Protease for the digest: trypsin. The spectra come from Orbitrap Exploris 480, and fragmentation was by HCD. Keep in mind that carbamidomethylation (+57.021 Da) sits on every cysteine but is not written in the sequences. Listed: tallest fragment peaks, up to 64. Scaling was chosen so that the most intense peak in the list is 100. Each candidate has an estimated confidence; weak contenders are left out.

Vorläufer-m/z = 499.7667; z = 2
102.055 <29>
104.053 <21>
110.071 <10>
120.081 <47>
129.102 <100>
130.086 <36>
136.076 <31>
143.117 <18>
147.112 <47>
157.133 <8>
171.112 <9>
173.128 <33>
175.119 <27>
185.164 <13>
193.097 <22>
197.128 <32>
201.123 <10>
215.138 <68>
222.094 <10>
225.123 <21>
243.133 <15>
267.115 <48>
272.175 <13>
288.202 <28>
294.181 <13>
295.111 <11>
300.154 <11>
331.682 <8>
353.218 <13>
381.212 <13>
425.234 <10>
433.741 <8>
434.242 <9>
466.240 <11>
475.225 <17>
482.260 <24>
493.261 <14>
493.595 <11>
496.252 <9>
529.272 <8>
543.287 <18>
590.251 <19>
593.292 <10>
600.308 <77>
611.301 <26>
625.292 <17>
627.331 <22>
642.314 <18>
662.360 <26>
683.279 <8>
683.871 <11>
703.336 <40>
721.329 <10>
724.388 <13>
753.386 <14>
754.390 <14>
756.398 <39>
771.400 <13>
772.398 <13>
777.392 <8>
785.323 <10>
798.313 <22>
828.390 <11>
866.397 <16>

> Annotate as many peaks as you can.
175.119 = y1, 543.287 = y5, 600.308 = y6, 756.398 = y8, 243.133 = b2, 300.154 = b3, 225.123 = b2-H2O, 381.212 = b4-H2O, 102.055 = a1, 215.138 = a2

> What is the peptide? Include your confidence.
1. ELGVGPEAAR 0.99
Another precursor seems to contribute: ELDREKLETSFK [z=3] - 147.112 = y1, 294.181 = y2, 482.260 = y4, 611.301 = y5, 724.388 = y6, 771.400 = b6